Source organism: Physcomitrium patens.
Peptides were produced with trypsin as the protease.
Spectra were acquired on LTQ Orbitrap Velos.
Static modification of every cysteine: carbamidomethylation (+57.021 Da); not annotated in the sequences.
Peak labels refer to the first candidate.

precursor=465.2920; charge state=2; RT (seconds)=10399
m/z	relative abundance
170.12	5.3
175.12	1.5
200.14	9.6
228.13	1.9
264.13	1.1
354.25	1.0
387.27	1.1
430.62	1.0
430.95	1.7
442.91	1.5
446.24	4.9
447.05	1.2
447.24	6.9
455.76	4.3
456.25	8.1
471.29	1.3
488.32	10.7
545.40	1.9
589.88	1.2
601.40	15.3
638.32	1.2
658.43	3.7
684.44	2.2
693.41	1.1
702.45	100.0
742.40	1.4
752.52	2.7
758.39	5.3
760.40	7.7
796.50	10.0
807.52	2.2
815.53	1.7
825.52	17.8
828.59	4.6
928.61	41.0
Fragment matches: 175.12 [y1] | 387.27 [y3] | 488.32 [y4] | 601.40 [y5] | 702.45 [y6] | 815.53 [y7] | 228.13 [b2] | 471.29 [y4-NH3] | 684.44 [y6-H2O] | 200.14 [a2]
Shortlist: {"NITITLVR": 0.99}
Modifications: none; Molecular formula: C41H76N12O12; Precursor mass error: -1.2 ppm; Cleavages seen: 6 of 7; Protein: (S)-2-hydroxy-acid oxidase (LOC112281252, A9SQ21); Protein positions: 137-144; Neutral mass: 928.569 Da; Stretches of unproven order: L6-V7